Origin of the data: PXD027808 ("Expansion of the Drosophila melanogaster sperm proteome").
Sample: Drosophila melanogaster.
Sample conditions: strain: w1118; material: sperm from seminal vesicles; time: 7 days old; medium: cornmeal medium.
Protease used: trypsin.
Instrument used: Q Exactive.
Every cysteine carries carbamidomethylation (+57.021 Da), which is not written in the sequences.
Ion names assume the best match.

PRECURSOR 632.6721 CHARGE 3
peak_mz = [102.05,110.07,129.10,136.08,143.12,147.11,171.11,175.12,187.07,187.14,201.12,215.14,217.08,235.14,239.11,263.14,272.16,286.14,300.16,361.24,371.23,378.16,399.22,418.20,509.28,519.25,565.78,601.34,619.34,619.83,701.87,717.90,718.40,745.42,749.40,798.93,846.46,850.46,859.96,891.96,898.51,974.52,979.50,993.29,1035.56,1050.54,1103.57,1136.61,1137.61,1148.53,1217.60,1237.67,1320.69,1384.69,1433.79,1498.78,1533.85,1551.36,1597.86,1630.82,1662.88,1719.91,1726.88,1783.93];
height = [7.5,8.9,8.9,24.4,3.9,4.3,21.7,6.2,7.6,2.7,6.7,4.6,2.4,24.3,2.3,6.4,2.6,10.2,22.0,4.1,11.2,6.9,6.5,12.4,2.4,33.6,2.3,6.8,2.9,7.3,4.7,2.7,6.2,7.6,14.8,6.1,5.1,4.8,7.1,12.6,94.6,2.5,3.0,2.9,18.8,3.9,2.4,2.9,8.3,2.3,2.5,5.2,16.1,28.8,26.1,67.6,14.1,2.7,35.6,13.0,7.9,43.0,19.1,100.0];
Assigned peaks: 175.12 = y1 | 601.34 = y5 | 898.51 = y8 | 1035.56 = y9 | 1136.61 = y10 | 1237.67 = y11 | 619.34 = y11++ | 1384.69 = y12 | 749.40 = y13++ | 798.93 = y14++ | 891.96 = y16++ | 171.11 = b2 | 300.16 = b3 | 399.22 = b4 | 509.28 = y9-H2O++ | 1433.79 = y13-CH4SO | 859.96 = y16-CH4SO++ | 143.12 = a2 | 272.16 = a3 | 371.23 = a4 | 286.14 = int. GEV | 102.05 = imm. E | 110.07 = imm. H
Potential peptides:
1) IGEVLM[Oxidation]TTHPTVQALNR - 99%
Modified residues: oxidation on M6 | Calculated mass: 1894.9935 Da | Precursor error: +0.5 ppm | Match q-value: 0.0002 | Species: Drosophila melanogaster